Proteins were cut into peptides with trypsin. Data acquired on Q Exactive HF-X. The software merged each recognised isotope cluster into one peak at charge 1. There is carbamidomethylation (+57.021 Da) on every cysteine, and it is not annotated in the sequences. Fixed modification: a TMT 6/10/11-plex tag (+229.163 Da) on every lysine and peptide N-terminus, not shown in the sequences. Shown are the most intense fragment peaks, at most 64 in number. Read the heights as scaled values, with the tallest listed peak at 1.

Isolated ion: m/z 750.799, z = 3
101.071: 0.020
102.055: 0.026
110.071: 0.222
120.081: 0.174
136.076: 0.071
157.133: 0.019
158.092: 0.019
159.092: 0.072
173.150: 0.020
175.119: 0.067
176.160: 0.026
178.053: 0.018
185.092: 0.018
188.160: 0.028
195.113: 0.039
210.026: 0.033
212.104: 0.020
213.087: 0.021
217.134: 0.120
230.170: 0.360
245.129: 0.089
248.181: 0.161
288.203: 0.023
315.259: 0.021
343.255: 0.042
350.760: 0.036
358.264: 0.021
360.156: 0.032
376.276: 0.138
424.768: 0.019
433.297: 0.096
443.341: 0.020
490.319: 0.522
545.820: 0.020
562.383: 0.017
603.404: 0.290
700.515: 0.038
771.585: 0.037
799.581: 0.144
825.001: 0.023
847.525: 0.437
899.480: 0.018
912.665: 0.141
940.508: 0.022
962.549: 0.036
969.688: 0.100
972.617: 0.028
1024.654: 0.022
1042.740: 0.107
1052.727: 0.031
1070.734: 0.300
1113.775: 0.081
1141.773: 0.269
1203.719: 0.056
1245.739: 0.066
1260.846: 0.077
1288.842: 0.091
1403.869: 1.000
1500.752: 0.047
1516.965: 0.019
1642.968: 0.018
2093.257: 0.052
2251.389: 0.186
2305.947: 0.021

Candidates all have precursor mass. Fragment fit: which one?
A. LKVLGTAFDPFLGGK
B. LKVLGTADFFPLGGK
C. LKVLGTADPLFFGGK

A, LKVLGTAFDPFLGGK. The number of matched b and y ions is 16 for A, 14 for B and 11 for C.

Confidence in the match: 0.99
Assigned peaks: imm(F) 120.081, int DP-CO 185.092, int DP 213.087, int PF-CO 217.134, cleaved tag 230.170, int PF 245.129, a1 315.259, b1 343.255, b2++ 350.760, y1-H2O 358.264, int FDP 360.156, y1 376.276, y2 433.297, y3 490.319, b7-H2O++ 562.383, y4 603.404, b2 700.515, a3 771.585, b3 799.581, y6 847.525, b4 912.665, y7 962.549, b5 969.688, a6 1042.740, b6-H2O 1052.727, b6 1070.734, a7 1113.775, b7 1141.773, a8 1260.846, b8 1288.842, b9 1403.869